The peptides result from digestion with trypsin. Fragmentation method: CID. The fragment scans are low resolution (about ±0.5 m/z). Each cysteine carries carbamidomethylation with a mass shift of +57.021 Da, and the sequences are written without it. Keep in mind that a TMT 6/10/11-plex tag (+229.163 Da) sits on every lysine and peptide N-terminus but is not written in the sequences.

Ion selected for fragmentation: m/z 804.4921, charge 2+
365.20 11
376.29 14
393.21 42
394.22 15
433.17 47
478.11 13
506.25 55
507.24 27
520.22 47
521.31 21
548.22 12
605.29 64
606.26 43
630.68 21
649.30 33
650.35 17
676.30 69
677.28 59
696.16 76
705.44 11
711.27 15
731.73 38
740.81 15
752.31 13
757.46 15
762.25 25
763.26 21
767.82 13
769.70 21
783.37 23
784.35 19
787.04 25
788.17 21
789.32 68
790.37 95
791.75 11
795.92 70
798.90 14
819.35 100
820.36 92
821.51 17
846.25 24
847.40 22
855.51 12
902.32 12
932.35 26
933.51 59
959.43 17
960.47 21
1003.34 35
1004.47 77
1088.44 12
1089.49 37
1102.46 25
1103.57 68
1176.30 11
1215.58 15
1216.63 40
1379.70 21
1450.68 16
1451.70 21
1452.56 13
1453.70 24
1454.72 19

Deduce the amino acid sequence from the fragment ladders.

The precursor sits at m/z 804.4921 with charge 2+, so the neutral mass is 1606.970 Da.

y series, read from the C-terminus, beginning at water plus a proton (19.018):
y1 376.29: +357.27 = K(+229.16)
y2 433.17: +56.88 = G
y3 520.22: +87.05 = S
y4 649.30: +129.08 = E
y5 762.25: +112.95 = L/I
y6 819.35: +57.10 = G
y7 932.35: +113.00 = L/I
y8 1003.34: +70.99 = A
y9 1102.46: +99.12 = V
y10 1215.58: +113.12 = L/I
Subtracting the last y ion from MH+: 392.40 = Y with the terminal +229.16

For the b series, read from the N-terminus and start from a proton (1.007):
b1 393.21: +392.20 = Y with the terminal +229.16
b2 506.25: +113.04 = L/I
b3 605.29: +99.04 = V
b4 676.30: +71.01 = A
b5 789.32: +113.02 = L/I
b7 959.43: +170.11 = a gap consistent with A + V, or G + L/I
b8 1088.44: +129.01 = E
Remaining mass between the last b ion and MH+ - H2O: 501.53 = a stretch that the mass alone does not identify

Result: YIVAIGLESGK, 1606.970 Da (calculated). The ladders do not distinguish L from I.

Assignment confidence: 99%
Annotation:
m/z 376.29: y1
m/z 433.17: y2
m/z 520.22: y3
m/z 649.30: y4
m/z 762.25: y5
m/z 819.35: y6
m/z 932.35: y7
m/z 1003.34: y8
m/z 1102.46: y9
m/z 1215.58: y10
m/z 393.21: b1
m/z 506.25: b2
m/z 605.29: b3
m/z 676.30: b4
m/z 789.32: b5
m/z 959.43: b7
m/z 1088.44: b8
m/z 365.20: a1
m/z 478.11: a2
m/z 795.92: precursor-18^2+
m/z 394.22: b1 isotope
m/z 521.31: y3 isotope
m/z 650.35: y4 isotope